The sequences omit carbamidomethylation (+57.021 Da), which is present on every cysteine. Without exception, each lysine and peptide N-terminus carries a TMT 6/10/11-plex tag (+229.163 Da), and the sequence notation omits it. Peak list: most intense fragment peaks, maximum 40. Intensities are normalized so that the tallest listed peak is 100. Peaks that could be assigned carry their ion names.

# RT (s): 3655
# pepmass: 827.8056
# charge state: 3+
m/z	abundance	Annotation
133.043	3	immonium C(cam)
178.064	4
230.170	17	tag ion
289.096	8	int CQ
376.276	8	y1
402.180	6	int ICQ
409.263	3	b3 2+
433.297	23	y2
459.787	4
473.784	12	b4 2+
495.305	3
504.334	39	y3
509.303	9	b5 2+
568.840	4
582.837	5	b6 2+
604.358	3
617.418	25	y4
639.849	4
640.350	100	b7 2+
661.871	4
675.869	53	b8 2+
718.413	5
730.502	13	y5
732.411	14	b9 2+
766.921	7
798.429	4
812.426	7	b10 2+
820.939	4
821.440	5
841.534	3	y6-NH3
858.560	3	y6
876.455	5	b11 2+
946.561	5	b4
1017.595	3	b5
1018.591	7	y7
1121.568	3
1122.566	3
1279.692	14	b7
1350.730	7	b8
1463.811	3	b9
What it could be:
  TKEEAFDAICQLIAGK, probability 99%
Mods: only the fixed ones
Chemical formula: C102[13C]12H188N23[15N]3O32S
Monoisotopic mass: 2480.3917 Da
Error: +1.3 ppm
Share of listed intensity explained: 88%
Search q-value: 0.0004
Protein's organism: Rattus norvegicus
Precursor neutral mass: 2480.395 Da

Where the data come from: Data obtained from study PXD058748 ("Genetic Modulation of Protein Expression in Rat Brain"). Taxon: Rattus norvegicus. Sample conditions: material: whole brain. The protein sample was treated with trypsin for digestion. The mass spectrometer used was Orbitrap Fusion, with HCD as the fragmentation method.